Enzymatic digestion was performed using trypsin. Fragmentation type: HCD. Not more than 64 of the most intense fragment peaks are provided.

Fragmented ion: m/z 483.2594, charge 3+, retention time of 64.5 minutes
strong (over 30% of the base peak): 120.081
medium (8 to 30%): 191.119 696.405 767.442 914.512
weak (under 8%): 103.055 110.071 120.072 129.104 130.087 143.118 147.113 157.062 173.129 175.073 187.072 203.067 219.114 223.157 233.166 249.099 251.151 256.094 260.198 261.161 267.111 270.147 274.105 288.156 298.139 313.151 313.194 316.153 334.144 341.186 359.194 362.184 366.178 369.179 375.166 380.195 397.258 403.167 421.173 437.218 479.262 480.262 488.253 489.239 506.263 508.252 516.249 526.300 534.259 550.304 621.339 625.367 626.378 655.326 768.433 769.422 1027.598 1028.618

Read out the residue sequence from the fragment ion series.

The precursor sits at m/z 483.2594 with charge 3+, so the neutral mass is 1446.756 Da.

y ions read from the C-terminal end; the starting point is water plus a proton (19.018):
y1 147.113: +128.095 = K
y2 260.198: +113.085 = L/I
y3 397.258: +137.060 = H
y4 526.300: +129.042 = E
y5 625.367: +99.067 = V
y6 696.405: +71.038 = A
y7 767.442: +71.037 = A
y8 914.512: +147.070 = F
y9 1027.598: +113.086 = L/I
From: last y ion; to: whole peptide (MH+); difference: 420.17 = an unassigned stretch

In the b series, reading runs from the N-terminus and begins at a proton (1.007):
b2 219.114: +218.107 = a mass that would fit A + F
b3 334.144: +115.030 = maybe D
b4 421.173: +87.029 = S
b5 534.259: +113.086 = L/I

Together the steps give <218.107><115.030>SLFAAVEHLK, with each open stretch written as its mass. Any L could be I.

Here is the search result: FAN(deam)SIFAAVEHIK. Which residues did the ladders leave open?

FA accounts for the 218.107 gap (calc. 218.106).
N(deam) accounts for the 115.030 gap (calc. 115.027).
Whole peptide: calculated 1446.751 Da, measured 1446.756.

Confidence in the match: 98%
Peak assignments: 110.07 imm H; 120.08 imm F; 129.10 y1-H2O; 130.09 y1-NH3; 147.11 y1; 175.07 int(N(deam)S-CO); 187.07 int(AN(deam)); 191.12 a2; 203.07 int(N(deam)S); 219.11 b2; 223.16 int(HI-CO); 233.17 int(IF-CO); 249.10 int(EH-H2O); 251.15 int(HI); 256.09 int(AN(deam)S-H2O); 260.20 y2; 261.16 int(IF); 267.11 int(EH); 274.11 int(AN(deam)S); 298.14 int(N(deam)SI-H2O); 316.15 int(N(deam)SI); 334.14 b3; 362.18 int(EHI-H2O); 366.18 int(VEH); 380.20 int(EHI); 397.26 y3; 403.17 b4-H2O; 421.17 b4; 437.22 int(AVEH); 479.26 int(VEHI); 506.26 a5; 516.25 b5-H2O; 526.30 y4; 534.26 b5; 625.37 y5; 696.41 y6; 767.44 y7; 914.51 y8; 1027.60 y9